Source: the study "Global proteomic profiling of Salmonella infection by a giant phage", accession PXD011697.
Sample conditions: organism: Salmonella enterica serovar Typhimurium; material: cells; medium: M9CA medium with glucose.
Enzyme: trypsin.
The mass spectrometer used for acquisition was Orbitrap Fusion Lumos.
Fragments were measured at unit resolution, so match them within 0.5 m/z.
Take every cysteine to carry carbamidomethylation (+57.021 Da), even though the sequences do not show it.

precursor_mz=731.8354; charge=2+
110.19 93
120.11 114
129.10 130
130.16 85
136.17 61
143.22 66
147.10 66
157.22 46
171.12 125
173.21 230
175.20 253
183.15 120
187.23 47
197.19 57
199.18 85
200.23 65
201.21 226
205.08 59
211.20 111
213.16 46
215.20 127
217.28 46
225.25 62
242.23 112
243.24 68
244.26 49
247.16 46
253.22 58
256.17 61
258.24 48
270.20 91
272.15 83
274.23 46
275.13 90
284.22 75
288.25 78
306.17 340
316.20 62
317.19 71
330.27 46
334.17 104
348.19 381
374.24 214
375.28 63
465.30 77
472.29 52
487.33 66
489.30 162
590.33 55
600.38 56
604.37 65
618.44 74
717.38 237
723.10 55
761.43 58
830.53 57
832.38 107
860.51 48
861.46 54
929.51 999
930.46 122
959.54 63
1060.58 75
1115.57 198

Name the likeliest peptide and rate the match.
TVM(+15.99)WPDLDDAQR
Confidence: 99%

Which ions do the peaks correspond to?
157.22 → y1-H2O
173.21 → a2
175.20 → y1
183.15 → b2-H2O
201.21 → b2
330.27 → b3-H2O
348.19 → b3
374.24 → y3
375.28 → y3 isotope
465.30 → y8 2+
472.29 → y4-NH3
489.30 → y4
604.37 → y5
717.38 → y6
832.38 → y7
929.51 → y8
930.46 → y8 isotope
1115.57 → y9

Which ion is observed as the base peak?
What appears at m/z 929.51 is y8, namely the last 8 residues (PDLDDAQR), charge 1+.

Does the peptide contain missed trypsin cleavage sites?
No, none.

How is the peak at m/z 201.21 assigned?
Assignment for m/z 201.21: b2, i.e. the first 2 residues (TV), charge 1+.

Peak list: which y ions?
y1, y3, y4, y5, y6, y7, y8 and y9.